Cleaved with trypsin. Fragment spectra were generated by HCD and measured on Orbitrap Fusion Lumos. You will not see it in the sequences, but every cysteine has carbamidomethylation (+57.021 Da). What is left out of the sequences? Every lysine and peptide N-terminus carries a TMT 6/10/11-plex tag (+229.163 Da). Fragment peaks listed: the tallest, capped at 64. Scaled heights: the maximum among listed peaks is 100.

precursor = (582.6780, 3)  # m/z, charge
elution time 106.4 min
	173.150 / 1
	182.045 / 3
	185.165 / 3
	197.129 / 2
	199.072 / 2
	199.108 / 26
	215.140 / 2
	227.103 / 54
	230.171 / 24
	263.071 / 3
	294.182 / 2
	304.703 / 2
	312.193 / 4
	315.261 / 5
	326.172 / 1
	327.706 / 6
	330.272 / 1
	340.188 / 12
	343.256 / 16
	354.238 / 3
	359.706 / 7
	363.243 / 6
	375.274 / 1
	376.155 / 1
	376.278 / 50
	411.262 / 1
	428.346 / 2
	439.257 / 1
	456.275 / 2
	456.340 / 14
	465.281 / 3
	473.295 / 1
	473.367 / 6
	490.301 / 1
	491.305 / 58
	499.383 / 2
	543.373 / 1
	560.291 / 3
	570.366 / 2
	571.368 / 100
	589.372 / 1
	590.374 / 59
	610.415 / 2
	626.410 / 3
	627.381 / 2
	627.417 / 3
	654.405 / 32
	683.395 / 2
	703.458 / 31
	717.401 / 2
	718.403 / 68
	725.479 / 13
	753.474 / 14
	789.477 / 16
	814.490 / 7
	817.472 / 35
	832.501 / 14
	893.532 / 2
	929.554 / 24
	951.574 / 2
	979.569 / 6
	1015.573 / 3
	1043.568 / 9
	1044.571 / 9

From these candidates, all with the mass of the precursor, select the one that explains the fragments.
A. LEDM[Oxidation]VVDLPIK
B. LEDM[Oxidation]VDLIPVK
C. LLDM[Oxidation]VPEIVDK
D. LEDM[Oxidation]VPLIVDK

C

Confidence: 99%
Annotated peaks: 376.28 y1 | 491.31 y2 | 590.37 y3 | 703.46 y4 | 832.50 y5 | 929.55 y6 | 465.28 y6(2+) | 343.26 b1 | 456.34 b2 | 571.37 b3 | 718.40 b4 | 817.47 b5 | 1043.57 b7 | 473.30 y2-18 | 814.49 y5-18 | 456.28 y6-18(2+) | 654.41 b4-64 | 753.47 b5-64 | 979.57 b7-64 | 315.26 a1 | 428.35 a2 | 543.37 a3 | 789.48 a5 | 1015.57 a7 | 197.13 int. VP | 199.11 int. PE-28 | 227.10 int. PE | 263.07 int. DM[Oxidation] | 326.17 int. VPE | 340.19 int. PEI | 376.16 int. LDM[Oxidation] | 439.26 int. VPEI | 230.17 whole tag | 1044.57 b7 M+1